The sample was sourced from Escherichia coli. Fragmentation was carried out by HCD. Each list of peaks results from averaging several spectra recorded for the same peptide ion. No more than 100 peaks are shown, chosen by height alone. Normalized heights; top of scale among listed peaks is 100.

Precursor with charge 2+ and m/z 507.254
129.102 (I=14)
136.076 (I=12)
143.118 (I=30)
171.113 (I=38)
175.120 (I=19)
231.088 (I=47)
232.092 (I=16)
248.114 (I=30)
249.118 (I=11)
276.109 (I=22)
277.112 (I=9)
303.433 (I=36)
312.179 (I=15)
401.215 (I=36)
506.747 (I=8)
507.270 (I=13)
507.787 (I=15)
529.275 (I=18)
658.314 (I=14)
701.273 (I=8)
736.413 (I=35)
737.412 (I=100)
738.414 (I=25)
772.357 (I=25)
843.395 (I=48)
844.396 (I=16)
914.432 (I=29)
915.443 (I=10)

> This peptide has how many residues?
Residue count: 9.

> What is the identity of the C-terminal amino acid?
The residue is arginine (R).

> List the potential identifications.
VAANEQPER - 0.99

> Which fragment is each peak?
y7 at 843.40 | b2 at 171.11 | y3 at 401.22 | a2 at 143.12 | y8 at 914.43 | y6 at 772.36 | y1 at 175.12 | y4 at 529.28 | y7 isotope at 844.40 | y5 at 658.31 | y8 isotope at 915.44

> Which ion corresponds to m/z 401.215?
m/z 401.215 corresponds to y3, i.e. the last 3 residues (PER), charge 1+.

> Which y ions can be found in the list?
y1, y3, y4, y5, y6, y7 and y8.

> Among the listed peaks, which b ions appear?
b2.